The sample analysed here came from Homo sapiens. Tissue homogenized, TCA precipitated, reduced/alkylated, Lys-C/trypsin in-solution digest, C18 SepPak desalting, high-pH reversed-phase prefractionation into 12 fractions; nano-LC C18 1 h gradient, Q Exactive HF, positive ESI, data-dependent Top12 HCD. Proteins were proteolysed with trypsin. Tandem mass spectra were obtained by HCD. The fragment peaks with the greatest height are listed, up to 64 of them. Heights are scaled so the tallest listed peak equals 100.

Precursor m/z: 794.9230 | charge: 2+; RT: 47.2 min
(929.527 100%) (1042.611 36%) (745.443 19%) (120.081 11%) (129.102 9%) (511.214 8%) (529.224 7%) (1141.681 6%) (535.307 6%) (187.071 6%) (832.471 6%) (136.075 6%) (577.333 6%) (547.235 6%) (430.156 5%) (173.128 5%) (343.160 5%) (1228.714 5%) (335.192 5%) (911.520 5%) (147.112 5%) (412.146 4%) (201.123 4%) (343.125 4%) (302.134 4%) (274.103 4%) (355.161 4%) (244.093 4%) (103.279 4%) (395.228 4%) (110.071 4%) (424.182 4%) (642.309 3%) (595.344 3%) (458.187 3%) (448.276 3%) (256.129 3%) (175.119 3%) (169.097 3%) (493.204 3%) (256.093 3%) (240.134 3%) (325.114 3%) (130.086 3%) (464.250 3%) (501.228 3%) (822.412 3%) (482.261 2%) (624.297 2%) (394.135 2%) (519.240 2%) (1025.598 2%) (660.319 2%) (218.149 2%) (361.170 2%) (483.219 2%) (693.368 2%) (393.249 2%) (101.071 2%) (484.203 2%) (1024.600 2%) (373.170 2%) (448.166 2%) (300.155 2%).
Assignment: ADSSSVLPSPLSISTK (99%)
PTMs: none; Formula: C68H117N17O26; Calculated monoisotopic mass: 1587.8356 Da; Precursor error: -2.6 ppm; Share of listed intensity explained: 71%; Bond coverage: 12 of 15; From protein: TBC1 domain family member 9B (TBC1D9B, Q66K14); Position in protein: 355-370; Species: Homo sapiens; Measured neutral mass: 1587.831 Da; Stretches of unproven order: A1-D2, P10-L11, S14-T15
Peak assignments:
129.102  y1-H2O
130.086  y1-NH3
147.112  y1
173.128  LS-CO internal
187.071  b2
201.123  LS internal
256.093  b3-H2O
274.103  b3
335.192  y3
343.125  b4-H2O
361.170  SSSV internal
395.228  LPSP internal
430.156  b5-H2O
448.166  b5
448.276  y4
482.261  PSPLS internal
519.240  a6
529.224  b6-H2O
535.307  y5
547.235  b6
595.344  PSPLSI internal
642.309  b7-H2O
660.319  b7
745.443  y7
832.471  y8
911.520  y9-H2O
929.527  y9
1024.600  y10-H2O
1025.598  y10-H2O 13C
1042.611  y10
1141.681  y11
1228.714  y12